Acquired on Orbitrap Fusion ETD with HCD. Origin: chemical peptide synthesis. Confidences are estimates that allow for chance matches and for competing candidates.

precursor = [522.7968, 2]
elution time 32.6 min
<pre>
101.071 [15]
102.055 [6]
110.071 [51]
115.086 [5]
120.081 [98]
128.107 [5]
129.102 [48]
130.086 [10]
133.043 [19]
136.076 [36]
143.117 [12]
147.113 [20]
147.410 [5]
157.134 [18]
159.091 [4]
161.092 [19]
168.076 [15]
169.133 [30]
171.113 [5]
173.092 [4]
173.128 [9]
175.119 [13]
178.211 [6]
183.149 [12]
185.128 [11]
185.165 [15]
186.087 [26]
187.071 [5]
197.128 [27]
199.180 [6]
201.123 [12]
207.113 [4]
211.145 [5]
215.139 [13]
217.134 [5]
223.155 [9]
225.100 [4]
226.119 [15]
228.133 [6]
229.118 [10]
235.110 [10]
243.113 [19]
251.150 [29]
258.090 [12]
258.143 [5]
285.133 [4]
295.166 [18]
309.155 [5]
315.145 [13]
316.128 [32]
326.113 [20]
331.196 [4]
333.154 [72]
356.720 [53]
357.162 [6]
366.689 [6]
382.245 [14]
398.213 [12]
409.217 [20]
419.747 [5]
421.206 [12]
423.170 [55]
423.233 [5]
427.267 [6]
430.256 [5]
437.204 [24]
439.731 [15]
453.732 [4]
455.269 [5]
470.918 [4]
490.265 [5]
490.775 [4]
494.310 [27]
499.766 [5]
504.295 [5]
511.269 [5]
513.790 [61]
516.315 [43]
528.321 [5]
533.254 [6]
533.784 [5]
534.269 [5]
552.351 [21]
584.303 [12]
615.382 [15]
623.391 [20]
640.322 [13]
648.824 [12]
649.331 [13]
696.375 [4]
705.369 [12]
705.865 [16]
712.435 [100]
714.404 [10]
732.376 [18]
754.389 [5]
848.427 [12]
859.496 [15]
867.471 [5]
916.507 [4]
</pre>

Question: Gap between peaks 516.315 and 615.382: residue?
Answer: Here the gap is 99.067, a match for valine (V) with its residue mass of 99.068.

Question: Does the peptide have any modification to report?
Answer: No, none to report.

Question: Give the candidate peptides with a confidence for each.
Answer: QGFPVGKGLAA [firm]

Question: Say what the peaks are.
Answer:
  161.092 y2
  331.196 y4
  516.315 y6
  615.382 y7
  712.435 y8
  356.720 y8²⁺
  859.496 y9
  430.256 y9²⁺
  186.087 b2
  333.154 b3
  714.404 b7
  168.076 b2-H2O
  315.145 b3-H2O
  316.128 b3-NH3
  511.269 b5-H2O
  696.375 b7-H2O
  754.389 b8-NH3
  867.471 b9-NH3
  101.071 a1
  513.790 p-H2O²⁺
  382.245 internal PVGK
  552.351 internal PVGKGL
  120.081 F immonium

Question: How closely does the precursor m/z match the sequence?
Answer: The calculated m/z equals 522.7955; accordingly, the error equals +2.6 ppm.

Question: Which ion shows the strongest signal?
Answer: Assignment for m/z 712.435: y8, i.e. the last 8 residues (PVGKGLAA), charge 1+.